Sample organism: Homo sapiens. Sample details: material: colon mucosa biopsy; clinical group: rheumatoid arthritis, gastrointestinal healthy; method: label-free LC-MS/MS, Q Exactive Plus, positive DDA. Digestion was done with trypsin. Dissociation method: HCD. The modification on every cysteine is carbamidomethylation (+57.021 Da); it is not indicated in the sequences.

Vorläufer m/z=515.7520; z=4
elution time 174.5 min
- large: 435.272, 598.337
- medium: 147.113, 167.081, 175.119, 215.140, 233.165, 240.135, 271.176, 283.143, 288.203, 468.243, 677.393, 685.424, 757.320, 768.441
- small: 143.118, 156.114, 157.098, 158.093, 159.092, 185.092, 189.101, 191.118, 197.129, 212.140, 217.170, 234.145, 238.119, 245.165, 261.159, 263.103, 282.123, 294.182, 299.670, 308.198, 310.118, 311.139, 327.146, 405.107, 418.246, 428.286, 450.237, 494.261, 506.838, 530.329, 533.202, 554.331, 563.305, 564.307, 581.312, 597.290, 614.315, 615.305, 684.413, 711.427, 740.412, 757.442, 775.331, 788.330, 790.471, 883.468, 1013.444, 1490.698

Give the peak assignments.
[(175.119, "y1"), (288.203, "y2"), (435.272, "y3"), (598.337, "y4"), (299.670, "y4²⁺"), (711.427, "y5"), (768.441, "y6"), (883.468, "y7"), (615.305, "b5"), (775.331, "b6"), (158.093, "y1-NH3"), (271.176, "y2-NH3"), (418.246, "y3-NH3"), (581.312, "y4-NH3"), (468.243, "b4-H2O"), (597.290, "b5-H2O"), (757.320, "b6-H2O"), (215.140, "a2"), (157.098, "internal PS-CO"), (167.081, "internal PS-H2O"), (185.092, "internal PS"), (233.165, "internal FL-CO"), (261.159, "internal FL"), (263.103, "internal FD"), (283.143, "internal YF-CO"), (311.139, "internal YF"), (405.107, "internal DEC"), (533.202, "internal KDEC")]

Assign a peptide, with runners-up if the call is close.
EIKDECPSAFDGLYFLR, secure, 99%